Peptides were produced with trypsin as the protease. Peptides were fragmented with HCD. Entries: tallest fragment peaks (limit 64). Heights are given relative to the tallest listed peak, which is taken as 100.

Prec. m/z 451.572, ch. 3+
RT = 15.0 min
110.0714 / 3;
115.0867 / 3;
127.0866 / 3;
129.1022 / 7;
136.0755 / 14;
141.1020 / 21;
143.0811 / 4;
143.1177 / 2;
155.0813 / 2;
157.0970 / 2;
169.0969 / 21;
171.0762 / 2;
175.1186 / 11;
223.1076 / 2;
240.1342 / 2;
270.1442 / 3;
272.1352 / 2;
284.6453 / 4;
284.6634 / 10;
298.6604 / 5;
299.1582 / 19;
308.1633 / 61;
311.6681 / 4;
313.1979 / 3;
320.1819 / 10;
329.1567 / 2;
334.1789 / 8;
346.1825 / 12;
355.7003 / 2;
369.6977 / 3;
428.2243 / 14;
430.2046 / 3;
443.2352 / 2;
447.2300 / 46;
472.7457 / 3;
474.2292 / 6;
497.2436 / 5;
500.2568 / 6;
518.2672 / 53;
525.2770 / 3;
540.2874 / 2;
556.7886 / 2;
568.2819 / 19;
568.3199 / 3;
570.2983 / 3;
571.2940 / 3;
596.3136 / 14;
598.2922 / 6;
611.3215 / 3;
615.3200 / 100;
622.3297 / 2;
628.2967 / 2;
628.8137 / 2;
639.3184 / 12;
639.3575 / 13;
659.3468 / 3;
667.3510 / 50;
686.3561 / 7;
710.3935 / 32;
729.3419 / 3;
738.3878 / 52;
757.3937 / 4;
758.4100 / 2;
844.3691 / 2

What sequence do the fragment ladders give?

Since the precursor at m/z 451.572 has charge 3+, its neutral mass is 1351.694 Da.

With water plus a proton (19.018) as the starting point, the y ladder from the C-terminus reads:
y1 175.1186: +156.1008 = R
y3 346.1825: +171.0639 = possibly G + N
y4 447.2300: +101.0475 = T
y5 518.2672: +71.0372 = A
y6 615.3200: +97.0528 = P
y7 686.3561: +71.0361 = A
y8 757.3937: +71.0376 = A
Last y ion to MH+: 595.31 = an unresolved gap

b series, N-terminal residue first, counted from a proton (1.007):
b(n) 157.0970: +156.0897 = possibly R, or G + V
b(n) 313.1979: +156.1009 = R
b(n) 428.2243: +115.0264 = D
b(n) 525.2770: +97.0527 = P
b(n) 596.3136: +71.0366 = A
b(n) 667.3510: +71.0374 = A
b(n) 738.3878: +71.0368 = A

Reading, N- to C-terminus: [156.0897]RDPAAAPAT[171.0639]R (unresolved stretches are given as masses).

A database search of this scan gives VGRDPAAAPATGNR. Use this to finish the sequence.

Gap 156.0897 -> VG (156.090)
Gap 171.0639 -> GN (171.064)
Peptide mass: 1351.696 Da (calculated).

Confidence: 99%
Annotation:
615.3200	y6+
308.1633	y6++
518.2672	y5+
738.3878	b8+
667.3510	b7+
447.2300	y4+
710.3935	a8+
169.0969	int PA
141.1020	int PA-CO
299.1582	y6-H2O++
428.2243	b4+
596.3136	b6+
639.3575	a7+
346.1825	y3+
175.1186	y1+
334.1789	b7++
129.1022	a2+
686.3561	y7+
500.2568	y5-H2O+
598.2922	y6-NH3+
298.6604	b6++
143.0811	int AA
757.3937	y8+
270.1442	int PAT
369.6977	b8++
568.3199	a6+
313.1979	b3+
115.0867	int AA-CO
430.2046	y4-NH3+
525.2770	b5+
240.1342	int PAA
329.1567	y3-NH3+
157.0970	b2+
272.1352	y2-NH3+